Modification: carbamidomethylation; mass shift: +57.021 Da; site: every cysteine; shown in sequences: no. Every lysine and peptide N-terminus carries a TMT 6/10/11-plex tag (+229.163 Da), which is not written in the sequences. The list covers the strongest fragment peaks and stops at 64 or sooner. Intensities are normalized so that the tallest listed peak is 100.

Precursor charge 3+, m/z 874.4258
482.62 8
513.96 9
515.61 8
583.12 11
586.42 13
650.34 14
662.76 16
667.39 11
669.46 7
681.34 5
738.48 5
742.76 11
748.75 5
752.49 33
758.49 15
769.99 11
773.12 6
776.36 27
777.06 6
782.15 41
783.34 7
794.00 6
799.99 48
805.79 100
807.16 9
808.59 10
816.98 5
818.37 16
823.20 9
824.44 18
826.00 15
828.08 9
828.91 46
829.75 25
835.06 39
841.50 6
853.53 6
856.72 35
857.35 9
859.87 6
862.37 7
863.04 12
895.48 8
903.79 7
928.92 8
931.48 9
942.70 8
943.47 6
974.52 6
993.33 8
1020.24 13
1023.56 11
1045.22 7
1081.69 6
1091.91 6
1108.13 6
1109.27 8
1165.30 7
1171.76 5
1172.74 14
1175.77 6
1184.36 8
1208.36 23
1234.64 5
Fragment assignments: 738.48: y9 | 974.52: y11 | 1171.76: b9 | 586.42: b9++ | 650.34: b10++ | 742.76: b12++ | 824.44: b13++ | 942.70: b15++ | 993.33: b16++ | 758.49: b20+++ | 1172.74: b21++ | 782.15: b21+++ | 1208.36: b22++ | 805.79: b22+++ | 835.06: b23+++ | 857.35: y10-H2O | 752.49: y16-H2O++ or b20-H2O+++
Candidates, best first: {"RAVANCQAAQGQYVHTGSSGAAST": 0.75, "another sequence or form": 0.25}

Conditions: The sample derives from Rattus norvegicus. Sample details: strain: Han Wistar (RjHan:WI); time: 12 weeks on diet; diet: CDAA and CSAA animals mixed in one TMT plex. The sample was digested using trypsin. Acquisition details: instrument Orbitrap Fusion Lumos, fragmentation CID. Fragment m/z values are accurate only to about 0.5.